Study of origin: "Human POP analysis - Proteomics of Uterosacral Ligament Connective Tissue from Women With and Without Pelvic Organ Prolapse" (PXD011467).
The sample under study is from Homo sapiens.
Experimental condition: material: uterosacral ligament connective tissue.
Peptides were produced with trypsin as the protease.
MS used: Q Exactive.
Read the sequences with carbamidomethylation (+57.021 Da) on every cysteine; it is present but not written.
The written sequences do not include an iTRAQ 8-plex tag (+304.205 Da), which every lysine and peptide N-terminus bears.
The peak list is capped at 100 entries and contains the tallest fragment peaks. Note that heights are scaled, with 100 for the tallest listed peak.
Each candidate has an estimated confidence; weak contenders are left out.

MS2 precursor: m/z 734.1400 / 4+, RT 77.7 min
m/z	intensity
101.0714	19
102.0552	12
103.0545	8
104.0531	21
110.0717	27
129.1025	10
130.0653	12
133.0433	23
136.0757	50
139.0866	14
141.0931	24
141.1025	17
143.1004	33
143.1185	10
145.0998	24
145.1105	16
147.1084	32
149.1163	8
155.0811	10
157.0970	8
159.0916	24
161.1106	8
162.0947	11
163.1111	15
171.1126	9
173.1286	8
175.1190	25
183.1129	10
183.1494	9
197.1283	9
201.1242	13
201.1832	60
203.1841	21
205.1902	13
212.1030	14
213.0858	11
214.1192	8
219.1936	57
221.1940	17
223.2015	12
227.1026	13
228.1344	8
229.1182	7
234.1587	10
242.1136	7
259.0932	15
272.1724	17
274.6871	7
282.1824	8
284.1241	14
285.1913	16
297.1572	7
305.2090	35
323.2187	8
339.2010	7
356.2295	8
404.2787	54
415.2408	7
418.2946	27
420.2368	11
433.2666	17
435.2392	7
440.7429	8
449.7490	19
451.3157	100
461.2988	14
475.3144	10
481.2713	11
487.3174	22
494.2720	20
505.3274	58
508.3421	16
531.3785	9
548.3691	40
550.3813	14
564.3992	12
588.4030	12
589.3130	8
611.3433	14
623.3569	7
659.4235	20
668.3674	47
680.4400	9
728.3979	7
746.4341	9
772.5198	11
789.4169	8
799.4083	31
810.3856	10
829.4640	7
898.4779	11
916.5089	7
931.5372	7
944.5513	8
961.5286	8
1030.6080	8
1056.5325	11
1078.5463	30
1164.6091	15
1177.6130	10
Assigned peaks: immonium M = 104.05 | immonium C(cam) = 133.04 | internal GGV = 214.12 | internal GLG = 228.13 | internal PGS = 242.11 | cleaved tag = 305.21 | b1+ = 404.28 | y1+ = 451.32 | b2-H2O+ = 487.32 | b2+ = 505.33 | y2+ = 611.34 | y3+ = 668.37 | b5+ = 746.43 | y4+ = 799.41 | b6-H2O+ = 829.46 | y5+ = 898.48 | y7+ = 1056.53 | b8+ = 1078.55 | b9+ = 1177.61
Possible sequences:
* VTPGSTCAVFGLGGVGLSAVMGCK, 90%
Modifications: only the fixed ones
Chemical formula: C113[13C]14H213N33[15N]2O37S3
Monoisotopic mass: 2932.5434 Da
Matched intensity: 30%
Precursor neutral mass: 2932.531 Da